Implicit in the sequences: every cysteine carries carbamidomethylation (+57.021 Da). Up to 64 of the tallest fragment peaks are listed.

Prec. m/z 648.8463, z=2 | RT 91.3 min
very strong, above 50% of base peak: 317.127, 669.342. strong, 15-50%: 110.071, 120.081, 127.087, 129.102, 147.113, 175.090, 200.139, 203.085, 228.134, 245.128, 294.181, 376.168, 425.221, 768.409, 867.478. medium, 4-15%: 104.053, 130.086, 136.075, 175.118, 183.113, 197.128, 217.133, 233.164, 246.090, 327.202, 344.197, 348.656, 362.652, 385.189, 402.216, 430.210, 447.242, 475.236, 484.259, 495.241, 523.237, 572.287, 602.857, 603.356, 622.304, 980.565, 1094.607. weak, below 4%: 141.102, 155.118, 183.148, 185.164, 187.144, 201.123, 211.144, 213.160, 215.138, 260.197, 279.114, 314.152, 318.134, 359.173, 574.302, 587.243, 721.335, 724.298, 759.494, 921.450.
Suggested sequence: AMNIVVPFMFK
ID confidence: firm, 99%
PTMs: none
Protein match: Iron-sulfur clusters transporter ABCB7, mitochondrial (ABCB7, O75027)
Protein positions: 152-162
Measured neutral mass: 1295.678 Da
Order taken from the database: A1-M2
Fragment annotation: 104.053 -> M immonium; 120.081 -> F immonium; 129.102 -> y1-18; 130.086 -> y1-17; 147.113 -> y1; 175.090 -> a2; 185.164 -> internal IV-28; 197.128 -> internal VP; 200.139 -> internal NI-28; 203.085 -> b2; 213.160 -> internal IV; 217.133 -> internal PF-28; 228.134 -> internal NI; 245.128 -> internal PF; 246.090 -> internal MN; 279.114 -> internal FM; 294.181 -> y2; 317.127 -> b3; 327.202 -> internal NIV; 344.197 -> internal VPF; 359.173 -> internal MNI; 376.168 -> internal PFM; 402.216 -> a4; 425.221 -> y3; 430.210 -> b4; 475.236 -> internal VPFM; 523.237 -> internal PFMF; 572.287 -> y4; 669.342 -> y5; 768.409 -> y6; 867.478 -> y7; 980.565 -> y8; 1094.607 -> y9

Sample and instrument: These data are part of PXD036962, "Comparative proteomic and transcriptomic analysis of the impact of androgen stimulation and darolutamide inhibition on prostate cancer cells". The material is from Homo sapiens. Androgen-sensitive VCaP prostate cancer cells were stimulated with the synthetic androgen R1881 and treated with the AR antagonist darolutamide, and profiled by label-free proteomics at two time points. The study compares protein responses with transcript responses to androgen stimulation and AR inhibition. The sample: strain: VCaP; material: prostate cancer cell line. For digestion, trypsin was used. The spectra come from Q Exactive Plus, and fragmentation was by HCD.